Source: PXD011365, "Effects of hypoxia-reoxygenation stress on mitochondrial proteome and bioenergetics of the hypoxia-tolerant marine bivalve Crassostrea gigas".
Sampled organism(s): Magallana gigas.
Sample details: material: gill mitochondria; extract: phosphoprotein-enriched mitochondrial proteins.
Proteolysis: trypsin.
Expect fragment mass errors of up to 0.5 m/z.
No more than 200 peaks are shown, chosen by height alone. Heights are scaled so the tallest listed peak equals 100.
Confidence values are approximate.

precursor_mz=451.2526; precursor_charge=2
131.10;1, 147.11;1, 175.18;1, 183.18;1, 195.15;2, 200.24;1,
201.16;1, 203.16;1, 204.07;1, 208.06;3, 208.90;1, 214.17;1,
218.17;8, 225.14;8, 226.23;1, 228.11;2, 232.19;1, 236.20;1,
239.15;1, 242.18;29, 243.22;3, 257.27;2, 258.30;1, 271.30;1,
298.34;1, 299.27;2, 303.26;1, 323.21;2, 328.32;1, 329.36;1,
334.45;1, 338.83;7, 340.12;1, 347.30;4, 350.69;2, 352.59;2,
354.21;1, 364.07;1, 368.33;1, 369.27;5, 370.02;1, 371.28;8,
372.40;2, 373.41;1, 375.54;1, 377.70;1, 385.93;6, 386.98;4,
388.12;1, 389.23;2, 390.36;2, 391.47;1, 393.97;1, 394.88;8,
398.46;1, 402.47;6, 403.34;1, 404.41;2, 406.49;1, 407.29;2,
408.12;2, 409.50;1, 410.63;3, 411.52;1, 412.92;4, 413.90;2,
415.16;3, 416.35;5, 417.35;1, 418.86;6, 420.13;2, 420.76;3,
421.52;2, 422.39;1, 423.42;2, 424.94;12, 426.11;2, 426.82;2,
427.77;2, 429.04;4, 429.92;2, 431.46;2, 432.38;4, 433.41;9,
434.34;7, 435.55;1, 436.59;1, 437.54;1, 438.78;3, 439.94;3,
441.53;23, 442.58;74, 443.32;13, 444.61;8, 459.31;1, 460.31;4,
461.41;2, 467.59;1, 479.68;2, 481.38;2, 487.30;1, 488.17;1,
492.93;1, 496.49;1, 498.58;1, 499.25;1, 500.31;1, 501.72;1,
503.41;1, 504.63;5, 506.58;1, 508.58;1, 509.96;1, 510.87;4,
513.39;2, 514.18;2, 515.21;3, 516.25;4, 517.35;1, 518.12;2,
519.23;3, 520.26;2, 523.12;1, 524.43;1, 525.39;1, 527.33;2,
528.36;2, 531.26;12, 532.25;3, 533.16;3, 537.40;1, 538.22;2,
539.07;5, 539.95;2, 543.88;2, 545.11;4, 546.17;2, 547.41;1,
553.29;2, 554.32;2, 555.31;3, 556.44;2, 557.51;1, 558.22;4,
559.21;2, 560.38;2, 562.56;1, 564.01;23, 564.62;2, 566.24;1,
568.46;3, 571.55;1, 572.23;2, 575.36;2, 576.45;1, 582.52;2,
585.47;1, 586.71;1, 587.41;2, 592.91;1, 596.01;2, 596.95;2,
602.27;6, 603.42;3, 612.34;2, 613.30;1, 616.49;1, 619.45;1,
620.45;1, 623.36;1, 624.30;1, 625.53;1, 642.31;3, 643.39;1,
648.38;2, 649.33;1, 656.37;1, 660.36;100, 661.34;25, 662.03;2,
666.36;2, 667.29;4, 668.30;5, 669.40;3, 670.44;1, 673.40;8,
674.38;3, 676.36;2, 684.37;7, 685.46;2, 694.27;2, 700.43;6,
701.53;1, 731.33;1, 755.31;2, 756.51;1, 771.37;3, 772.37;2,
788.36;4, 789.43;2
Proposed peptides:
  LQEALEAK - 99%
Order taken from the database: A7-K8
Fragment assignments: 218.17 y2, 347.30 y3, 460.31 y4, 531.26 y5, 660.36 y6, 788.36 y7, 394.88 y7++, 242.18 b2, 371.28 b3, 555.31 b5, 684.37 b6, 771.37 y7-NH3, 225.14 b2-NH3, 666.36 b6-H2O, 442.58 parent-H2O++, 372.40 b3 M+1, 532.25 y5 M+1, 661.34 y6 M+1, 685.46 b6 M+1, 772.37 y7-NH3 M+1, 789.43 y7 M+1